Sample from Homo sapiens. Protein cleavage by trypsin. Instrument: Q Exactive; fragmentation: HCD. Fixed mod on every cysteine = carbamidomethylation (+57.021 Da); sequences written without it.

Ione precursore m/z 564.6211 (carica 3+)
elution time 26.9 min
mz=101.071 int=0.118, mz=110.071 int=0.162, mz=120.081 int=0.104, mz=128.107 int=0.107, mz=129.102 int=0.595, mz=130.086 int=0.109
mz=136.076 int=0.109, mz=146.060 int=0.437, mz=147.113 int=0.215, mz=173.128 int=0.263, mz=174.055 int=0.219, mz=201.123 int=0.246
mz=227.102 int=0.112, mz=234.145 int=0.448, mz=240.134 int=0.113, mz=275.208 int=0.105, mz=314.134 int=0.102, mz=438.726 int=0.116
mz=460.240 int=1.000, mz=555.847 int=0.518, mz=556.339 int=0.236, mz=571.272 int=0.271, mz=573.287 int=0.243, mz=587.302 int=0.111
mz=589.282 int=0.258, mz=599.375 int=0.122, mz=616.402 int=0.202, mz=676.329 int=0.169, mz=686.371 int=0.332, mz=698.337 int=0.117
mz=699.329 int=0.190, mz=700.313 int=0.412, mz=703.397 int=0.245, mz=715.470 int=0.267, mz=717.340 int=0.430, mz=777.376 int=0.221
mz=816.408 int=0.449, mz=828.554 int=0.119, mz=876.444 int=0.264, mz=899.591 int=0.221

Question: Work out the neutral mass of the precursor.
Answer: 1690.841 Da = 3 × (m/z − 1.00728).

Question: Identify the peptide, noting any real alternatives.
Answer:
* VTEKDIW[+3.9949]VQEPESK (fairly confident)

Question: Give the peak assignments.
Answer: Imm-Q 101.07, y1-H2O 129.10, y1-NH3 130.09, y1 147.11, a2 173.13, b2 201.12, int(EP) 227.10, y2 234.15, int(PES) 314.13, b7²⁺ 438.73, y4 460.24, y5-H2O 571.27, b5 573.29, y5 589.28, b6 686.37, y6-H2O 699.33, y6-NH3 700.31, y6 717.34, y7 816.41, b7 876.44